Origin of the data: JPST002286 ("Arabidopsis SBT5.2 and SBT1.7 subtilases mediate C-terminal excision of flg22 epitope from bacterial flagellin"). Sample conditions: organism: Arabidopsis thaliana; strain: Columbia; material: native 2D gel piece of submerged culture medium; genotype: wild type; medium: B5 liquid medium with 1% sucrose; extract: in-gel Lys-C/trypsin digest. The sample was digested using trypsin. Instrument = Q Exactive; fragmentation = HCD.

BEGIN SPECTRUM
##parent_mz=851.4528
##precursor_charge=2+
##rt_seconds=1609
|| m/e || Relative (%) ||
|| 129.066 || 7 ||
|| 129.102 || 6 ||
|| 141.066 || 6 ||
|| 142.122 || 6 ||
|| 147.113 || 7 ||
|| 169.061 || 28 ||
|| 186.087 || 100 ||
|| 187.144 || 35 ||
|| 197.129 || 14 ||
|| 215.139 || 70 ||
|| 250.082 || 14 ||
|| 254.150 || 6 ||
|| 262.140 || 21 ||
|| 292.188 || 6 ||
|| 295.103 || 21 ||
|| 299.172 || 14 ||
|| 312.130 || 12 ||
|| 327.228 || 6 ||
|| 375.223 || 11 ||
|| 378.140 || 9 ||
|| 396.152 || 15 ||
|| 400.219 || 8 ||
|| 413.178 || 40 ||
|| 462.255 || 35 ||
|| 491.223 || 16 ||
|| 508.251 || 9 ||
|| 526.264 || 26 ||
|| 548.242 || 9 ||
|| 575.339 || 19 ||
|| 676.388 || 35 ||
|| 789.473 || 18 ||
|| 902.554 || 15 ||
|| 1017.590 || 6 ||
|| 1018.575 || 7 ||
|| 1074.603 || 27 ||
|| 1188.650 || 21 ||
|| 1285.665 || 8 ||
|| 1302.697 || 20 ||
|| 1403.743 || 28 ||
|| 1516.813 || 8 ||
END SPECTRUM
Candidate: GQITNNGDLLTLSLDK
Probability: 0.99
PTMs: none; Chemical formula: C72H124N20O27; Calculated monoisotopic mass: 1700.8945 Da; Error: -2.0 ppm; Explained intensity: 72%; Bond coverage: 14 of 15; Residues the ladder does not order: G1-Q2
Fragment ions: y1-H2O (129.102), y1 (147.113), b2-NH3 (169.061), b2 (186.087), int. IT-CO (187.144), int. IT-H2O (197.129), int. IT (215.139), y2 (262.140), b3 (299.172), y3 (375.223), b4 (400.219), y4 (462.255), y5 (575.339), y6 (676.388), y7 (789.473), y8 (902.554), y9 (1017.590), y10 (1074.603), y11 (1188.650), y12-NH3 (1285.665), y12 (1302.697), y13 (1403.743), y14 (1516.813)